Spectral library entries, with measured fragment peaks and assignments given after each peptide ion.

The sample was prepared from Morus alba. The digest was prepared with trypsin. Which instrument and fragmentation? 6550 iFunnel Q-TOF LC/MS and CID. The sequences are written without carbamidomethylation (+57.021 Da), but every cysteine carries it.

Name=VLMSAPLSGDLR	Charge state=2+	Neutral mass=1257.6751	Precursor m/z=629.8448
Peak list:
(70.063 11) imm P
(72.079 49) imm V
(86.095 49) imm L/I
(104.052 20) imm M
(115.085 8)
(120.078 18)
(143.116 12)
(169.061 9)
(171.111 13)
(175.097 9)
(185.165 52) a2
(186.164 11)
(199.138 10)
(199.177 9)
(201.108 9)
(207.110 8)
(211.185 8)
(212.099 12)
(213.158 63) b2
(219.079 8)
(230.114 8)
(235.103 8)
(239.175 21)
(240.136 8)
(270.139 12)
(288.198 13) y2
(290.111 8)
(307.154 11)
(336.980 8)
(344.198 14) b3
(353.217 42)
(359.165 11)
(359.201 8)
(361.194 10)
(379.216 21) y7^2
(413.220 8) b4-H2O
(414.734 16) y8^2
(419.215 14)
(431.223 15)
(440.254 9)
(458.735 9)
(460.237 10)
(474.268 10)
(476.259 10)
(484.263 18) b5-H2O
(500.247 8)
(502.265 15) b5
(517.273 10)
(523.758 17)
(524.273 14)
(530.297 15)
(546.744 10)
(547.270 8)
(547.934 9)
(557.314 14)
(580.318 10) y11^2
(582.656 10)
(582.992 24)
(587.290 14)
(587.664 8)
(588.557 10)
(597.613 11)
(602.520 8)
(610.670 33)
(611.279 10)
(613.852 41)
(616.273 8)
(620.185 9)
(620.256 9)
(620.350 8)
(622.281 10)
(642.873 22)
(659.629 18)
(664.312 17)
(669.970 10)
(670.307 17)
(673.328 11)
(674.346 13)
(680.833 9)
(698.365 8)
(707.654 11)
(727.925 10)
(739.678 13)
(740.006 9)
(741.354 18)
(742.441 10)
(745.711 11)
(757.419 100) y7
(771.927 12)
(776.706 11)
(783.372 26)
(783.721 16)
(802.865 10)
(829.976 11)
(844.483 9)
(872.404 12)
(915.493 22) y9
(934.393 13)
(1030.972 9)
(1046.525 31) y10
Chance of being right: 99%

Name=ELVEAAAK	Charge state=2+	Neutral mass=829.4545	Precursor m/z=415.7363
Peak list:
(70.063 8)
(85.007 6)
(86.097 40) imm L/I
(86.590 4)
(88.039 19)
(99.054 5)
(102.052 20)
(103.037 8)
(104.052 13)
(105.063 10)
(110.073 5)
(111.066 9)
(113.033 4)
(119.083 9)
(130.085 4) y1-NH3
(147.112 30) y1
(148.106 10)
(155.082 11)
(156.079 18)
(171.145 11)
(176.019 17)
(177.112 6)
(181.065 19)
(183.074 6)
(185.051 8)
(185.100 12)
(185.126 3)
(191.091 7)
(199.179 10)
(200.051 10)
(209.099 4)
(213.157 4)
(217.083 43)
(218.149 21) y2
(234.019 4)
(235.125 8)
(243.131 4) b2
(244.160 7)
(245.076 100)
(246.936 3)
(252.037 20)
(269.164 4)
(274.138 3)
(286.172 3)
(289.183 16) y3
(295.172 11)
(310.973 4)
(316.196 4)
(316.263 7)
(318.218 8)
(327.201 6)
(344.100 3)
(346.890 4)
(353.181 9)
(358.159 23)
(360.224 26) y4
(361.220 5)
(363.210 7)
(368.694 7)
(373.219 4)
(377.219 11)
(379.776 3)
(382.420 11)
(382.485 3)
(387.787 8)
(393.169 5)
(397.264 6)
(398.005 7)
(399.186 20)
(403.159 6)
(403.782 16)
(406.669 13)
(406.729 13) precursor-H2O^2
(411.185 3)
(426.727 9)
(447.474 4)
(450.209 5)
(460.260 5)
(470.176 4)
(471.243 13) b4
(473.306 80)
(473.544 5)
(474.298 7)
(474.328 6)
(482.230 4)
(488.286 3)
(494.289 11)
(514.227 12)
(524.275 7) b5-H2O
(531.279 4)
(542.281 4) b5
(543.363 4)
(550.290 5)
(551.228 6)
(557.713 6)
(586.391 58)
(614.263 15)
(661.351 4)
(725.401 5)
(826.399 4)
Chance of being right: 95%

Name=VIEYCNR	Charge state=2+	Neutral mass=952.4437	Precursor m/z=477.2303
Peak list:
(55.055 5)
(56.048 4)
(70.085 2)
(72.080 31) imm V
(73.085 10)
(84.078 11)
(84.274 2)
(86.095 68) imm L/I
(102.054 19) imm E
(115.084 7)
(122.069 7)
(127.530 2)
(129.294 2)
(130.077 3)
(139.075 13)
(157.098 13)
(167.088 5)
(178.051 5)
(185.163 91) a2
(185.372 2)
(186.065 1)
(187.146 11)
(195.081 2)
(199.105 4)
(213.159 51) b2
(220.119 23)
(226.111 5)
(228.127 8)
(240.110 10)
(243.164 3)
(244.135 8)
(246.157 6)
(247.108 11)
(252.717 2)
(272.133 6) y2-NH3
(275.105 3)
(276.063 11)
(289.157 16) y2
(289.789 3)
(313.117 17)
(342.201 17) b3
(342.467 1)
(354.059 3)
(360.136 6)
(363.174 3)
(364.134 3)
(371.154 9) y5^2
(371.662 5)
(378.437 14)
(384.207 9)
(397.122 6)
(397.369 12)
(405.753 2)
(426.812 19)
(427.700 5) y6^2
(428.720 2)
(430.186 11)
(431.011 4)
(441.347 5)
(441.812 12)
(444.040 6)
(447.226 21)
(449.190 13) y3
(453.645 4)
(458.823 3)
(458.906 4)
(459.910 4)
(463.237 4)
(465.900 4)
(467.073 3)
(467.743 9)
(468.734 10)
(469.223 4)
(471.436 5)
(472.185 19)
(479.806 5)
(480.254 6)
(495.403 2)
(506.097 2)
(516.036 6)
(592.267 2)
(611.061 3)
(612.258 34) y4
(612.908 2)
(613.046 1)
(613.246 8)
(678.308 6)
(715.405 11)
(723.283 2) y5-H2O
(724.252 3)
(737.559 2)
(741.295 100) y5
(741.433 2)
(741.875 2)
(743.044 1)
(762.391 2)
(839.322 13)
(854.371 11) y6
(910.699 2)
(915.306 4)
Chance of being right: 95%